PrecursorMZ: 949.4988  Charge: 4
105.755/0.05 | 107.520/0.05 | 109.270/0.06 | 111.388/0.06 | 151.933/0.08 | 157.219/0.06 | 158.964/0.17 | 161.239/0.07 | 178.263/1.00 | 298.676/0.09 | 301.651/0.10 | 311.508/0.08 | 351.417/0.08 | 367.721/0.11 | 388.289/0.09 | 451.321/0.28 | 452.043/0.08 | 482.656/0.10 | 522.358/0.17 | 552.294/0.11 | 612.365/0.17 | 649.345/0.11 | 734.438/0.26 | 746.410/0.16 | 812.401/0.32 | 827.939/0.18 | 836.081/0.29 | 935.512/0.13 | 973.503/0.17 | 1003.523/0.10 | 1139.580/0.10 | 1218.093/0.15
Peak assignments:
ion	m/z
y1	451.321
y2	522.358
y4	734.438
y4^2	367.721
y6	935.512
b5^2	612.365
b7^2	746.410
b8^2	827.939
b8^3	552.294
b10^2	973.503
b10^3	649.345
b14^2	1218.093
b14^3	812.401
b15^3	836.081
Candidate: [TMTpro]-ELEK[TMTpro]DMHYYQSC[Carbamidomethyl]LEAILQNSPDAK[TMTpro]
Chance of being right: 90%
Calculated mass: 3793.9477 Da

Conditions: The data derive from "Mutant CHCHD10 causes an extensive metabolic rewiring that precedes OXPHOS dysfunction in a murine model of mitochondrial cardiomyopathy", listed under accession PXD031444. The sample was sourced from Mus musculus. The protease here was trypsin. For these measurements the instrument was Orbitrap Fusion Lumos and fragmentation was done by HCD.